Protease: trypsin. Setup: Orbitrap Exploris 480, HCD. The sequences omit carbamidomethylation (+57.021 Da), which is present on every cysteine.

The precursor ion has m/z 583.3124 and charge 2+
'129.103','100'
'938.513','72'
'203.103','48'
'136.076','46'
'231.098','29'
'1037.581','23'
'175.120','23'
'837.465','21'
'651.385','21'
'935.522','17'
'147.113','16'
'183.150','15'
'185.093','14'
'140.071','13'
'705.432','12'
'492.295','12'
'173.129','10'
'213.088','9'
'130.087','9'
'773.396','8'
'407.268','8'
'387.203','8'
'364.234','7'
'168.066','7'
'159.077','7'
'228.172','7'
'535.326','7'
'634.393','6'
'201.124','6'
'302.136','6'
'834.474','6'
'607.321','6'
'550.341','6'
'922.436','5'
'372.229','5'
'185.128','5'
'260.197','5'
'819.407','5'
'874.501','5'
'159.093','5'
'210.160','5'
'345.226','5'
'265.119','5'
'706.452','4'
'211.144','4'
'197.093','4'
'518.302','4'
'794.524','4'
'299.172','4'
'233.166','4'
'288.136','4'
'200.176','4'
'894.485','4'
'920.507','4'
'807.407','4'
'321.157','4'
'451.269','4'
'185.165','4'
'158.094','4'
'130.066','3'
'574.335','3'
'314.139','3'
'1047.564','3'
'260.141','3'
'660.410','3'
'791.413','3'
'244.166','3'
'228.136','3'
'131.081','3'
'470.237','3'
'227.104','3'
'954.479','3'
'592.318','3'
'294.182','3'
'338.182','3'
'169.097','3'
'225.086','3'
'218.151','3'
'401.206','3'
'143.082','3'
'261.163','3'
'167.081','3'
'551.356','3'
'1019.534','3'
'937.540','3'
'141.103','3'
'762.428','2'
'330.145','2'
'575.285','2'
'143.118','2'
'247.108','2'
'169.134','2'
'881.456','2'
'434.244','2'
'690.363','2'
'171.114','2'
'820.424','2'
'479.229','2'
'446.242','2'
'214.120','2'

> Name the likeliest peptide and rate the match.
TETEAVQFLK
Reliability: confident

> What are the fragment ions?
129.103: y1-H2O | 130.087: y1-NH3 | 147.113: y1 | 203.103: a2 | 213.088: b2-H2O | 231.098: b2 | 260.197: y2 | 299.172: internal AVQ | 302.136: internal TEA | 314.139: b3-H2O | 401.206: internal TEAV | 407.268: y3 | 446.242: internal AVQF | 518.302: y4-NH3 | 535.326: y4 | 634.393: y5 | 705.432: y6 | 834.474: y7 | 935.522: y8
Apparently also in the isolation window: KVTWTVLYR, 2+, precursor 583.34. Ions: 175.120: y1 | 228.172: b2 | 338.182: y2 | 451.269: y3 | 651.385: y5 | 837.465: y6 | 938.513: y7 | 1037.581: y8